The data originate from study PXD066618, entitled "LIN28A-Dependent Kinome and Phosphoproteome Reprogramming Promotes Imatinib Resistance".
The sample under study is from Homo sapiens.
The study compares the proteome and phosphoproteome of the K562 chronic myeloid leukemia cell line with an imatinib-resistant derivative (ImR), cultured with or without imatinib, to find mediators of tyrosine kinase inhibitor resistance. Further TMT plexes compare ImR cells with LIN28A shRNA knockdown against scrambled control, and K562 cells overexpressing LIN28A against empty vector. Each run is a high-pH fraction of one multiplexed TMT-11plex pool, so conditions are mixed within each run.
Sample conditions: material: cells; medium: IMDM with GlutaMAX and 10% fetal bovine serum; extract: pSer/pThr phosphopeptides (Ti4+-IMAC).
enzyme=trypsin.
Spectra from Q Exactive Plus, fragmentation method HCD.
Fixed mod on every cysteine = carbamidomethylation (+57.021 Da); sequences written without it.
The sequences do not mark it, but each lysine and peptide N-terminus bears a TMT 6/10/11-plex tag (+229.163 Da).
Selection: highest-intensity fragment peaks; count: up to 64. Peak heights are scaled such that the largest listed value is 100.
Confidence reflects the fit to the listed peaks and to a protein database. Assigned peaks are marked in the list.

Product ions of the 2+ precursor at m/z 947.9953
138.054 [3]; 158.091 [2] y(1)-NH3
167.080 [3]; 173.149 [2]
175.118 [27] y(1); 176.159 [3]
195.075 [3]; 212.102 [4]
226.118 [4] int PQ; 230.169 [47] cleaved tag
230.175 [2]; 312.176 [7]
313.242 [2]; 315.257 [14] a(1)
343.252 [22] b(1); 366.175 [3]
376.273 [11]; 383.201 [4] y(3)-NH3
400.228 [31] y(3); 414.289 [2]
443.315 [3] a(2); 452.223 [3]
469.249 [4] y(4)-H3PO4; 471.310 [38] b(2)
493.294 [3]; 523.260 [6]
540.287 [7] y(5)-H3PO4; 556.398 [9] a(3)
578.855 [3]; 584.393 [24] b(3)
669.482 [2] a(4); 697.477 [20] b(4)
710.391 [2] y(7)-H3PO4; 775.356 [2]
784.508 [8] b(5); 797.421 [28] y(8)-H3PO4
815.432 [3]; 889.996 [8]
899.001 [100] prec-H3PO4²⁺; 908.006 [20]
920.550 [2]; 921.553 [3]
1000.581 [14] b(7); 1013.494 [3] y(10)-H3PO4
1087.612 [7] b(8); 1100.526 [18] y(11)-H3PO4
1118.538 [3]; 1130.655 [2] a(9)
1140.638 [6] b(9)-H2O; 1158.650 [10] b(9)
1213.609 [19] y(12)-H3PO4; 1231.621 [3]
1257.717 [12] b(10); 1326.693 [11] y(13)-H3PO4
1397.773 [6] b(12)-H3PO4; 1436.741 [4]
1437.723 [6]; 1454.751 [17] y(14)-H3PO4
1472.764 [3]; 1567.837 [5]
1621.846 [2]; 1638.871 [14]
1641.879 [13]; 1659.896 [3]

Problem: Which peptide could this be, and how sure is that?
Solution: IQIISTDSAVAS[Phospho]PQR
Assignment confidence: 0.99

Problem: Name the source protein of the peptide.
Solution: Nuclear receptor subfamily 2 group C member 2 (NR2C2, P49116), residues 8 to 22.

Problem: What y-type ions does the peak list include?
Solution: y1 and y3.

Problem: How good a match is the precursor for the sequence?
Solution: Using the theoretical m/z of 947.9955, one obtains an error of -0.2 ppm.